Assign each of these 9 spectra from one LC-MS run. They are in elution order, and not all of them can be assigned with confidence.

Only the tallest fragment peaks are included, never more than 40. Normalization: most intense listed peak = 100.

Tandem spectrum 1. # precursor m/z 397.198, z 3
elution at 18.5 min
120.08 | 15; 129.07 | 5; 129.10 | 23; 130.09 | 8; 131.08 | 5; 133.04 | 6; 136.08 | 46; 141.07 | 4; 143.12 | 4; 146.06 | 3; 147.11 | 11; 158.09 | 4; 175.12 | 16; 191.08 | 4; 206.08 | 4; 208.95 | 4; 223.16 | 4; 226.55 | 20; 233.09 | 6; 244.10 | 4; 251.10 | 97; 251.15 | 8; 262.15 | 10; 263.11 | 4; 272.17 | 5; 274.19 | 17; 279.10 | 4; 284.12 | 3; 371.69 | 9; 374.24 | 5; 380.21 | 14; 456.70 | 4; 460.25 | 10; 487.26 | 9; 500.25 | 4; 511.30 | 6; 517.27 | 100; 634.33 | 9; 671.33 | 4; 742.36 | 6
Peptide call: QGYVAC[+57.0215]HGGLK (99%)
Fragment annotation:
y1-H2O 129.10
y1-NH3 130.09
immonium C(cam) 133.04
immonium Y 136.08
y1 147.11
a2 158.09
y7 2+ 371.69
y4 374.24
b9-H2O 2+ 456.70
y5 511.30
y6 671.33
y7 742.36

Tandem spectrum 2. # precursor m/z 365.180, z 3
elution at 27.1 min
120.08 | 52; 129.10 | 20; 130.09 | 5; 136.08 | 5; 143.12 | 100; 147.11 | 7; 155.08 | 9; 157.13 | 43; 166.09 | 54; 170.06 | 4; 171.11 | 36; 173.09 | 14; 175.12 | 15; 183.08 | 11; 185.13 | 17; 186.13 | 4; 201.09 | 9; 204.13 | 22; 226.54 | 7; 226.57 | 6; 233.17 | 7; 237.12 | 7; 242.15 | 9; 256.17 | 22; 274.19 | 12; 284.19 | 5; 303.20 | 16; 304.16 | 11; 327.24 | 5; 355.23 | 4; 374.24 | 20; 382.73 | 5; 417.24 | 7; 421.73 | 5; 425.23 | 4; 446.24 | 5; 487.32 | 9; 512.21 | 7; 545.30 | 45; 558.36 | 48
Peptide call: EDERFLER (90%)
Fragment annotation:
immonium F 120.08
y1 175.12
y2 304.16
y3 417.24
y6 2+ 425.23
b4-H2O 512.21

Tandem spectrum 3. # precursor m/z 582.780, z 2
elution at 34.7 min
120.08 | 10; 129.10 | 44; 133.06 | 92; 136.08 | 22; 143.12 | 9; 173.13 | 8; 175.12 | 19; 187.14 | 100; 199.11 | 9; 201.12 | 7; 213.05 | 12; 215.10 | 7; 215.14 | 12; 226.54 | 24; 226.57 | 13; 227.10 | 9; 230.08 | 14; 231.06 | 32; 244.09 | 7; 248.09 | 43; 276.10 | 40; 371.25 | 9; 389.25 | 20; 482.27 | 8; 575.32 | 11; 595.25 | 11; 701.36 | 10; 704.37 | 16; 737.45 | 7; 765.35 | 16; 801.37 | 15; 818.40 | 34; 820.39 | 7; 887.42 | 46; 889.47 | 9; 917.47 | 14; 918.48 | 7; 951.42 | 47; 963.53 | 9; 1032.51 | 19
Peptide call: KFLGEENVDN (99%)
Fragment annotation:
immonium F 120.08
y1 133.06
y2-H2O 230.08
y2-NH3 231.06
y2 248.09
b3-H2O 371.25
b3 389.25
b5 575.32
b6 704.37
b7-NH3 801.37
b7 818.40
a8 889.47
b8 917.47
b9 1032.51

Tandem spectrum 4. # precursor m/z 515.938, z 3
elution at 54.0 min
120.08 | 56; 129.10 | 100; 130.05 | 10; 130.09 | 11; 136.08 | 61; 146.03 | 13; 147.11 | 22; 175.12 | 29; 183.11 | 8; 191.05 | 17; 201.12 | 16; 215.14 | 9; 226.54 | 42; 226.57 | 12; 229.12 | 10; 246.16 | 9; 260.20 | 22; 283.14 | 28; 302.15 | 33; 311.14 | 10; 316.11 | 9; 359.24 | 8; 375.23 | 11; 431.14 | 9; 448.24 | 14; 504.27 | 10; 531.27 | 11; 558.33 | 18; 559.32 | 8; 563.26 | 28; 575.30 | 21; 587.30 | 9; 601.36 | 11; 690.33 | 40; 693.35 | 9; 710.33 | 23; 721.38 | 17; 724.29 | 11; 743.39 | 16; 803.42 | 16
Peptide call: GVKLDTELDAEDLK (99%)
Fragment annotation:
a2 129.10
y1-NH3 130.09
y1 147.11
y2 260.20
internal DAE 316.11
y3 375.23
internal DAED 431.14
y4 504.27
y5 575.30
y6 690.33
b7 743.39
y7 803.42

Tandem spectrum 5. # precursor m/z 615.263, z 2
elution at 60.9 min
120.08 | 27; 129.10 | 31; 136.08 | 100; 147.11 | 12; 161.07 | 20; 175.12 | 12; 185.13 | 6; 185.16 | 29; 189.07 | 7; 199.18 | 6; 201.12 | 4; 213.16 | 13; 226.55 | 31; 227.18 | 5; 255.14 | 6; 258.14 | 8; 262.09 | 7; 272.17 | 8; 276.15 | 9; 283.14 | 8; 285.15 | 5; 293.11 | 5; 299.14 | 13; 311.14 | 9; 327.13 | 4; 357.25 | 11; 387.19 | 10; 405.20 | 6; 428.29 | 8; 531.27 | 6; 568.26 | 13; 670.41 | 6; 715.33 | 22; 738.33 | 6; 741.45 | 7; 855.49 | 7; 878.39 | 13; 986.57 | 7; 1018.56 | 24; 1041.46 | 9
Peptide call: GMYYFYEEK (99%)
Fragment annotation:
immonium F 120.08
y1-H2O 129.10
immonium Y 136.08
y1 147.11
a2 161.07
b2 189.07
y2-H2O 258.14
y2 276.15
internal YF-CO 283.14
internal YE 293.11
internal YY-CO 299.14
internal YF 311.14
internal YY 327.13
y3-H2O 387.19
y3 405.20
y4 568.26
y5 715.33
y6 878.39
y7 1041.46

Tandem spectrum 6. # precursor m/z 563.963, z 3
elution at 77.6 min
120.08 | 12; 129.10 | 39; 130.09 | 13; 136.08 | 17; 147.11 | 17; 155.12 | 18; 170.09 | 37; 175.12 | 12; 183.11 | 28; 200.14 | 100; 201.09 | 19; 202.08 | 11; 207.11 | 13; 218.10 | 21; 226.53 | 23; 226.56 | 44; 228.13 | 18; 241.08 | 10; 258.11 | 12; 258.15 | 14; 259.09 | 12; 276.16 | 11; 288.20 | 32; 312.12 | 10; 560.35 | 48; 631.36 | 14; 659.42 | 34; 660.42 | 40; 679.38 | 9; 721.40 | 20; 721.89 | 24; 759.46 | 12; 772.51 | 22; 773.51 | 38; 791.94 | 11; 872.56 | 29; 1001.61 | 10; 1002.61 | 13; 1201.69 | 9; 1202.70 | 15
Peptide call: NMSNEELLKLLEEK (90%)
Fragment annotation:
y1-H2O 129.10
y1-NH3 130.09
y1 147.11
a2 218.10
y2-H2O 258.15
y2 276.16
y5 631.36
y11 2+ 679.38
y6 759.46

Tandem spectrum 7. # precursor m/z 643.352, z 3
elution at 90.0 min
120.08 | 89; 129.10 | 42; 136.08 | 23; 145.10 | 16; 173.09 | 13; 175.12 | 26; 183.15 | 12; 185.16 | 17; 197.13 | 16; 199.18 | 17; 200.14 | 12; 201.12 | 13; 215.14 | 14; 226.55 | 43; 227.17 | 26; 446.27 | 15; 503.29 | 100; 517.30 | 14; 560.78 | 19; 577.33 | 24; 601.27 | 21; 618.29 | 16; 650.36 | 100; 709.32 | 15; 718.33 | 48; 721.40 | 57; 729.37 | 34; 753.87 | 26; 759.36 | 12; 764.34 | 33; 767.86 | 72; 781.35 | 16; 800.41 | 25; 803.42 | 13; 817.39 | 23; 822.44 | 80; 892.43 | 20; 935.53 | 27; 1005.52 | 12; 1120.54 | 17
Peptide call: LLIVTDAGMTIAPDLEQK (60%); none of these (40%)
Fragment annotation:
y1-H2O 129.10
a2 199.18
b2 227.17
y4 517.30
y6 729.37
y7 800.41

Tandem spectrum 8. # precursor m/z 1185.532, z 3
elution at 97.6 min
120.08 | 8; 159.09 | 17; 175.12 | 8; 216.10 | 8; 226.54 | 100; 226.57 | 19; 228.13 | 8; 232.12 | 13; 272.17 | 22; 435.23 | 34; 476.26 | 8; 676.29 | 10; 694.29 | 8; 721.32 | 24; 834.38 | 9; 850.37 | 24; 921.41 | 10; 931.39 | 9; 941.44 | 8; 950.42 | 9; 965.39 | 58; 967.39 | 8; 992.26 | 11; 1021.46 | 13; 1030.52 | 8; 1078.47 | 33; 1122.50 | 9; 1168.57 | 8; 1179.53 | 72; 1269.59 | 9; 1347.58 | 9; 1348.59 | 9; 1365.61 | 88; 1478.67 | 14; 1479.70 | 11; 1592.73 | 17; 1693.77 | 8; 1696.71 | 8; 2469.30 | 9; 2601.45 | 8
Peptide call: TTSEM[+15.9949]KQQATFSGWDFTNIWTIDEGNDYPR (99%)
Fragment annotation:
immonium F 120.08
immonium W 159.09
y1 175.12
internal TN 216.10
internal NI 228.13
y2 272.17
y3 435.23
b6-H2O 676.29
y6 721.32
y7 850.37
b16 2+ 931.39
b8 950.42
y8 965.39
b9 1021.46
y9 1078.47
b10 1122.50
y10 1179.53
b11 1269.59
y11-H2O 1347.58
y11-NH3 1348.59
y11 1365.61
y12 1478.67
y13 1592.73
y14 1693.77
b15-H2O 1696.71

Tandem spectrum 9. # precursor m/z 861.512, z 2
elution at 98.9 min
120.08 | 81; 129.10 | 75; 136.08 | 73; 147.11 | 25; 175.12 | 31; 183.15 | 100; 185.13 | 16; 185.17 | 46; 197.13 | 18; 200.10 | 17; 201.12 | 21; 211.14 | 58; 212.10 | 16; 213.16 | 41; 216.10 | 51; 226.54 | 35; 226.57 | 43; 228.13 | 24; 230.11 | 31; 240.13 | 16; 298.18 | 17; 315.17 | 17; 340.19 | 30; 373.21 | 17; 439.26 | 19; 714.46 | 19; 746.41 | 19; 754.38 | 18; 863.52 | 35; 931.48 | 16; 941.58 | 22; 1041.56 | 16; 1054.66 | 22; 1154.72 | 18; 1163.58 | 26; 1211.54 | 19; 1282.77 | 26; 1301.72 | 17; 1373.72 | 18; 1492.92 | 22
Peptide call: TQPIEVLNLALNVGIK (90%)
Fragment annotation:
y1-H2O 129.10
y1 147.11
b2-H2O 212.10
b2 230.11
y7 714.46
y9 941.58
y10 1054.66
y12 1282.77
y14 1492.92

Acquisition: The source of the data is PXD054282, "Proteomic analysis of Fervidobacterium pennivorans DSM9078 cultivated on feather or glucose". Origin (species): Fervidobacterium pennivorans DSM 9078. Peptides were produced with trypsin as the protease. The spectra were recorded on Orbitrap Exploris 480.